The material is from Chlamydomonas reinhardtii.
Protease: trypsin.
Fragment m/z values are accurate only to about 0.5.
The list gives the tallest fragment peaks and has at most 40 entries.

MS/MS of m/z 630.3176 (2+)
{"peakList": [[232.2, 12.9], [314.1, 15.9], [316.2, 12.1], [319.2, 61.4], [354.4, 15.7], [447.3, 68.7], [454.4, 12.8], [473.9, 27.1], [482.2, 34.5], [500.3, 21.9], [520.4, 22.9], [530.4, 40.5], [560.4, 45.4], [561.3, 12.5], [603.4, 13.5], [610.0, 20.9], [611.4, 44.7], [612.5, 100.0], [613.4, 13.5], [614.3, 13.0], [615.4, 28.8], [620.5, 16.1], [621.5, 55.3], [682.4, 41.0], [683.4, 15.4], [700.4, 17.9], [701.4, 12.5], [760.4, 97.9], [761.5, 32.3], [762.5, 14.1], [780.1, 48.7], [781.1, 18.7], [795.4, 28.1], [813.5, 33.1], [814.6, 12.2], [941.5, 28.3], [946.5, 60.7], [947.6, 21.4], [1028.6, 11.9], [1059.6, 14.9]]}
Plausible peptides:
- EALWEALQSGR	99%
PTMs: none | Monoisotopic mass: 1258.6306 Da | Mass error: -7.9 ppm | Share of listed intensity explained: 71% | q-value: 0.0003 | Observed mass: 1258.621 Da
Fragment matches:
y7 760.4
y4 447.3
y3 319.2
y8 946.5
precursor-H2O 2+ 621.5
y5 560.4
b5-H2O 611.4
b6-H2O 682.4
y9 2+ 530.4
b4-H2O 482.2
b7 813.5
y7 13C 761.5
b8 941.5
b7-H2O 795.4
y8 2+ 473.9
b4 500.3
y8 13C 947.6
b6 700.4
b3 314.1
b6-H2O 13C 683.4
y9 1059.6
y2 232.2
y5 13C 561.3
b7 13C 814.6
y6 2+ 316.2
b9 1028.6